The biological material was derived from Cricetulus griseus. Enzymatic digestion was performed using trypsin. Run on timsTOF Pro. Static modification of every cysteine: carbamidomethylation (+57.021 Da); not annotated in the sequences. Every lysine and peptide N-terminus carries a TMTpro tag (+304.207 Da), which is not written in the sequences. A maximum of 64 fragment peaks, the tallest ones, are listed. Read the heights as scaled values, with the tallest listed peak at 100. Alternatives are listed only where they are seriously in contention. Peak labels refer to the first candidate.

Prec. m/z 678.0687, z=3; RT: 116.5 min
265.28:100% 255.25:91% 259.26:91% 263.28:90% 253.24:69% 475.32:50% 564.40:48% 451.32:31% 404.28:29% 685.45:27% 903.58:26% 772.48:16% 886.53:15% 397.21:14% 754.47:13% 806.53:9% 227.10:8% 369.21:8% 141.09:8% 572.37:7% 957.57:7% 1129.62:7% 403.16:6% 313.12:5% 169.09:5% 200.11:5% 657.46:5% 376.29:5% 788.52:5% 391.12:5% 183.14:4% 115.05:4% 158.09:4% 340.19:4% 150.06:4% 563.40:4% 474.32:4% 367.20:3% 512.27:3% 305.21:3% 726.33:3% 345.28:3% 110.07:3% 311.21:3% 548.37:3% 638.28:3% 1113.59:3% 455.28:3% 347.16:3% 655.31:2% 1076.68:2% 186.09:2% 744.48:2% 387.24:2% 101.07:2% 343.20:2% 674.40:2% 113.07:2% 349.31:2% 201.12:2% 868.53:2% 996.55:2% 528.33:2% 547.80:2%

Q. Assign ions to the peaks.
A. {"tag ion": 305.21, "int. PEI": 340.19, "int. APLS": 369.21, "a(1)": 376.29, "b(1)": 404.28, "y(1)": 451.32, "b(2)": 475.32, "y(2)": 564.40, "b(3)": 572.37, "a(4)": 657.46, "b(4)": 685.45, "b(5)-H2O": 754.47, "b(5)": 772.48, "y(4)-H2O": 788.52, "y(4)": 806.53, "b(6)-H2O": 868.53, "b(6)": 886.53, "y(5)": 903.58, "b(7)": 957.57, "b(9)": 1129.62}

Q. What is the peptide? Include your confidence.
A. VAPLSNAGDPEIIK
Confidence: 0.99

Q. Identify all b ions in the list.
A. b1, b2, b3, b4, b5, b6, b7 and b9.